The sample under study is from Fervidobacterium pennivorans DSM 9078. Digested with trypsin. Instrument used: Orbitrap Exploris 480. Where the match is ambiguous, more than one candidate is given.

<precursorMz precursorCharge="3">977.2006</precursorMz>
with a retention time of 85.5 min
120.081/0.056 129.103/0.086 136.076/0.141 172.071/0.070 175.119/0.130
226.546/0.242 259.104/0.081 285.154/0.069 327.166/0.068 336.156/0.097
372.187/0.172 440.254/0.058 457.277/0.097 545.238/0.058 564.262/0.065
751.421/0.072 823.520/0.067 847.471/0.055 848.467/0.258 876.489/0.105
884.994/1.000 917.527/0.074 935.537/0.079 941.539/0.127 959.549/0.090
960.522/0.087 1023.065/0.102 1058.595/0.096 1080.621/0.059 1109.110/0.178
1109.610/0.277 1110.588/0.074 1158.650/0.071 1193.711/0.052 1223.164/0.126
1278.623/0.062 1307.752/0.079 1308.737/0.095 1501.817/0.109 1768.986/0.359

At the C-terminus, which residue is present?
Arginine, written R.

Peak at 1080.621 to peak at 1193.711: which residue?
The distance between the peaks is 113.090, which fits the residue mass of leucine or isoleucine (L/I), 113.084.

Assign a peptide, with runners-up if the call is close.
LSNGIEVTAYIPGIGHNLQEHSIVLVR - high, 99%

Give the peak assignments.
ion	m/z
y1+	175.119
y7+	823.520
y9+	1080.621
y10+	1193.711
y11+	1307.752
y13+	1501.817
y13++	751.421
y16+	1768.986
y16++	884.994
y17++	941.539
y18++	1023.065
y19++	1058.595
y20++	1109.110
y21++	1158.650
y22++	1223.164
b4+	372.187
y8-NH3+	935.537
y16-NH3++	876.489
internal NG	172.071
internal SNG	259.104
internal NGI	285.154
internal TAY	336.156
imm. Y	136.076
y20++ isotope	1109.610